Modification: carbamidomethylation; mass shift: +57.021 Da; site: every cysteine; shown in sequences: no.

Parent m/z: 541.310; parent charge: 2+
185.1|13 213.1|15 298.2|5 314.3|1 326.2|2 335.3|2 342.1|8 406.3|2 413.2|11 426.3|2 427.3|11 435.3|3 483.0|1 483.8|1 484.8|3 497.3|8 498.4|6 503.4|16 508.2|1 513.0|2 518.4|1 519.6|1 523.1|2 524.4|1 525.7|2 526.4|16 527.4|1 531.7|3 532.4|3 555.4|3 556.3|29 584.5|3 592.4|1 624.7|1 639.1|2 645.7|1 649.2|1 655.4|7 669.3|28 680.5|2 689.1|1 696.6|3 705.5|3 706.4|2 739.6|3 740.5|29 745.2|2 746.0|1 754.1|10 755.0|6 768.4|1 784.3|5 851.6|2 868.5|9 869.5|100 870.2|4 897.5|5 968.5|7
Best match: IVEALEELR[Label:13C(6)15N(4)]
How sure: almost certain, 99%
Formula: C41[13C]6H82N8[15N]4O16
Bond coverage: 8 of 8
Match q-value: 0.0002
Species: Staphylococcus aureus
Matched peaks: y1 or a2 185.1; b2 213.1; y2 298.2; y5^2+ 335.3; b3 342.1; b4 413.2; y3 427.3; y7^2+ 435.3; y8^2+ 484.8; b5 526.4; b5 isotope 527.4; precursor-18^2+ 532.4; y4 556.3; b6 655.4; y5 669.3; y6 740.5; b7 784.3; y7-18 851.6; y7 869.5; b8 897.5; y8 968.5

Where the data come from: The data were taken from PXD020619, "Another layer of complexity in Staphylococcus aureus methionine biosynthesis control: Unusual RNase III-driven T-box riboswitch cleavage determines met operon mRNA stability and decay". In terms of species, the sample is from Staphylococcus aureus subsp. aureus str. Newman. Proteolysis was carried out with trypsin. Precursors were fragmented using CID. Fragment masses are of low resolution, good to about 0.5 m/z.